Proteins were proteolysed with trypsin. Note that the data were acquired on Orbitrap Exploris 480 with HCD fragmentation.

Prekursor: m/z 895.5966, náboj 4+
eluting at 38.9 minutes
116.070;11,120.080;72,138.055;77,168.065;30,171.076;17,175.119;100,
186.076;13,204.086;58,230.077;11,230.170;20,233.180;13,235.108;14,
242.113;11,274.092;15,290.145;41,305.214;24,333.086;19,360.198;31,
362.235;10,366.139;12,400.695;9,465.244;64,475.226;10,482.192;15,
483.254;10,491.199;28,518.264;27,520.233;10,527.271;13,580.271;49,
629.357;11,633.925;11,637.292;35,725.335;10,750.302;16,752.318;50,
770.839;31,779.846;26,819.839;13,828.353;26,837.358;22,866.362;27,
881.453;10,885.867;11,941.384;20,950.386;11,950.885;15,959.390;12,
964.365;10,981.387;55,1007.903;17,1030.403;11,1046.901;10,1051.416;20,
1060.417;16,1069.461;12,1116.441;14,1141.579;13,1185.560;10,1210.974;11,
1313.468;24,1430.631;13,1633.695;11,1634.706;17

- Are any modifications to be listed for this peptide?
  Yes. To report: a TMTpro tag on the N-terminus, carbamidomethylation on C1, deamidation on N2, carbamidomethylation on C7, carbamidomethylation on C16 and carbamidomethylation on C24.

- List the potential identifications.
  - (tmtpro)-C(cam)N(deam)GDNDC(cam)GDFSDEDDC(cam)ESEPRPPC(cam)RDR | 99%

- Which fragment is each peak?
  175.119 → y(1)
120.080 → imm F
465.244 → b(1)
981.387 → b(6)
752.318 → b(4)
580.271 → b(2)
290.145 → y(2)
637.292 → b(3)
770.839 → y(12)-H2O²⁺
518.264 → y(8)-H2O²⁺
866.362 → b(5)
828.353 → y(13)-H2O²⁺
779.846 → y(12)²⁺
1313.468 → b(9)
305.214 → intact tag
837.358 → y(13)²⁺
1051.416 → y(17)-H2O²⁺
333.086 → int(DC(cam)G)
1007.903 → y(16)-H2O²⁺
1060.417 → y(17)²⁺
950.885 → y(15)-NH3²⁺
235.108 → int(FS)
527.271 → y(8)²⁺
959.390 → y(15)²⁺
885.867 → y(14)-H2O²⁺
950.386 → y(15)-H2O²⁺
1210.974 → y(20)-H2O²⁺
230.077 → int(DN)
520.233 → y(12)³⁺
964.365 → b(6)-NH3
400.695 → y(6)²⁺